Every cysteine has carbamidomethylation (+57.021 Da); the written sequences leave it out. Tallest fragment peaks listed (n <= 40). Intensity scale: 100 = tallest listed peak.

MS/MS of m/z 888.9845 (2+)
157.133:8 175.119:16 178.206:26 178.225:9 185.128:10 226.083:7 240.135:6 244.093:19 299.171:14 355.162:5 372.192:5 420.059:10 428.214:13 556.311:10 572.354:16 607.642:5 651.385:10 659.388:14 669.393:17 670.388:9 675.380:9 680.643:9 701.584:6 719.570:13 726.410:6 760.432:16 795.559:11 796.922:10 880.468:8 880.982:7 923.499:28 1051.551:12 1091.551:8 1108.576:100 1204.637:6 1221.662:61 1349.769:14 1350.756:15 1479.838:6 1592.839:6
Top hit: AINEKLGQYTSPTAKR
Est. probability: 99%
PTMs: none; Share of listed intensity explained: 75%; Backbone bonds with an ion: 11 of 15; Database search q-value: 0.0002; Source protein: Uncharacterized protein (LOC723314, H9H2P7); Protein positions: 520-535
Explained peaks: 157.13 = a2, 175.12 = y1, 185.13 = b2, 226.08 = NE-18 internal, 244.09 = NE internal, 299.17 = b3, 428.21 = b4, 556.31 = b5, 572.35 = y5, 651.39 = b6-18, 659.39 = y6, 669.39 = b6, 675.38 = y12(2+), 726.41 = b7, 760.43 = y7, 796.92 = y14(2+), 880.47 = p-17(2+), 923.50 = y8, 1051.55 = y9, 1091.55 = y10-17, 1108.58 = y10, 1204.64 = y11-17, 1221.66 = y11, 1349.77 = y12, 1592.84 = y14

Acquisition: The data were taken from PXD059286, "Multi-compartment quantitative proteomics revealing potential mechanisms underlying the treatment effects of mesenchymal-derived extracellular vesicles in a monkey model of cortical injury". The origin of the sample is Macaca mulatta. Experimental condition: material: depleted plasma; health: cortical injury of primary motor cortex; time: 14 days after injury (before second infusion). Digestion: trypsin. Peptides were fragmented with HCD and the spectra were recorded on Orbitrap Fusion Lumos.